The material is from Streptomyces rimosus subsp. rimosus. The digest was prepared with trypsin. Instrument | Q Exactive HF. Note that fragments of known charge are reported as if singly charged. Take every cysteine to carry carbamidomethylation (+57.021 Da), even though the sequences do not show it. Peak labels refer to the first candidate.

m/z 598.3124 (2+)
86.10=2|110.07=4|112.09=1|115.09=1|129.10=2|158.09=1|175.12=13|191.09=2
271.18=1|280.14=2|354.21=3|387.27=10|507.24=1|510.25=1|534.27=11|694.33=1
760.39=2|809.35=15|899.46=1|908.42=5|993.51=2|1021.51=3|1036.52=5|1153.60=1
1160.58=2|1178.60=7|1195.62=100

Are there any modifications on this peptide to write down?
No, there is none to report.

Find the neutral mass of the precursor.
Using (m/z − 1.00728) × 2, the mass is 1194.610 Da.

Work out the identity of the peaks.
175.12: y1
387.27: y3
760.39: y6
280.14: b3
694.33: b6
809.35: b7
908.42: b8
1021.51: b9
158.09: y1-17
271.18: y2-17
899.46: y7-17
1036.52: y8-17
115.09: a2
993.51: a9
1195.62: precursor
86.10: imm. L/I
110.07: imm. H
112.09: imm. R-17

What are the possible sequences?
AAHREEDVLR (almost certain, 99%)